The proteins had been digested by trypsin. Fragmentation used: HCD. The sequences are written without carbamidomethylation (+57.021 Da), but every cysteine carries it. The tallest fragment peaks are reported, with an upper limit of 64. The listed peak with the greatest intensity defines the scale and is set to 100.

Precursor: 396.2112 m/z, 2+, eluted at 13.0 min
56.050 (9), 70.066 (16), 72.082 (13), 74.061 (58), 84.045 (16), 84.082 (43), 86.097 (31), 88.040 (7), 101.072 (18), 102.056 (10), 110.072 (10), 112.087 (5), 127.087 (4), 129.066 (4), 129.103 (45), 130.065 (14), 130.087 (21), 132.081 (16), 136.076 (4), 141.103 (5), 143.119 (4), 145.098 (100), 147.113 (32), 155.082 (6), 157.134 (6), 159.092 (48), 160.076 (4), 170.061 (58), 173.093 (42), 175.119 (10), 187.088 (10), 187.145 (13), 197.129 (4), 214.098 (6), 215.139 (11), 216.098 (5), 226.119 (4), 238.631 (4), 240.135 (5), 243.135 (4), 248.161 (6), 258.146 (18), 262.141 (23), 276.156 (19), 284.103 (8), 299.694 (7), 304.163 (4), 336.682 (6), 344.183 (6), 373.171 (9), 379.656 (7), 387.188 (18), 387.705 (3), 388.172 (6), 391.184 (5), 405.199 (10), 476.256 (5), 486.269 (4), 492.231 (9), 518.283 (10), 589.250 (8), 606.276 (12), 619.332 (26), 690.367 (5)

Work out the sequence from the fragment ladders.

The precursor at m/z 396.2112, charge 2+, has a neutral mass of 790.408 Da.

The y series is read from the C-terminus and starts from water plus a proton (19.018):
y1 147.113: +128.095 = K
y2 276.156: +129.043 = E
y3 405.199: +129.043 = E
y4 518.283: +113.084 = L/I
y5 619.332: +101.049 = T
y6 690.367: +71.035 = A
Final y -> MH+: 101.05 = T

Spectrum assigned to TATLEEK (calc. 790.407 Da). The steps do not tell L from I, so the letters chosen there are not shown by the ladders.

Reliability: 0.99
Assigned peaks:
ion	m/z
a1	74.061
immonium E-H2O	84.045
immonium K-NH3	84.082
immonium L/I	86.097
immonium E	102.056
y1-H2O	129.103
y1-NH3	130.087
a2	145.098
y1	147.113
b2-H2O	155.082
b2	173.093
int(TL-CO)	187.145
int(TL-H2O)	197.129
int(TL)	215.139
int(LE)	243.135
y2-H2O	258.146
y2	276.156
y6-H2O++	336.682
int(TLE)	344.183
y3-H2O	387.188
y3-NH3	388.172
y3	405.199
y4	518.283
y5	619.332
y6	690.367